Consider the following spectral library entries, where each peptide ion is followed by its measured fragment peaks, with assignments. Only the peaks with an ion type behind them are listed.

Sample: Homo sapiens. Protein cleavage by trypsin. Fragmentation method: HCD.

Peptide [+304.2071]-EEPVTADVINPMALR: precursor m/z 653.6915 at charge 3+
145.097 10 int(TA-CO)
158.092 3 y1-NH3
169.133 6 int(PV-CO)
173.092 13 int(TA)
175.119 17 y1
197.128 3 int(PV)
228.134 3 int(IN)
229.100 4 int(PM)
280.165 10 int(PVT-H2O)
288.118 27 int(TAD)
288.203 3 y2
294.170 3 y5++
298.176 4 int(PVT)
300.137 8 int(PMA)
305.215 4 whole tag
342.213 3 y3-NH3
343.142 3 int(NPM)
359.239 5 y3
414.179 3 int(NPMA)
434.259 19 b1
484.239 4 int(PVTAD)
490.280 3 y4
535.306 8 a2
545.290 3 b2-H2O
563.301 100 b2
570.304 7 y5-NH3
587.332 35 y5
660.353 11 b3
684.349 5 y6-NH3
701.374 35 y6
731.426 13 a4
759.421 42 b4
814.458 33 y7
842.458 8 b5-H2O
860.470 5 b5
913.526 10 y8
914.529 10 y8 M+1
1028.551 13 y9
1029.556 15 y9 M+1
1046.532 20 b7
1099.589 6 y10
1200.637 6 y11
P(correct): 0.99

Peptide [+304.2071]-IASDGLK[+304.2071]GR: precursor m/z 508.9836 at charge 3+
112.087 10 imm R-NH3
158.092 11 y1-NH3
175.119 28 y1
232.140 7 y2
305.215 22 whole tag
390.304 11 a1
417.779 100 y5++
418.303 17 b1
489.339 13 b2
576.368 7 b3
647.419 10 y3-NH3
691.396 50 b4
748.416 20 b5
834.548 14 y5
861.504 7 b6
1036.609 10 y7
1107.645 28 y8
P(correct): 0.99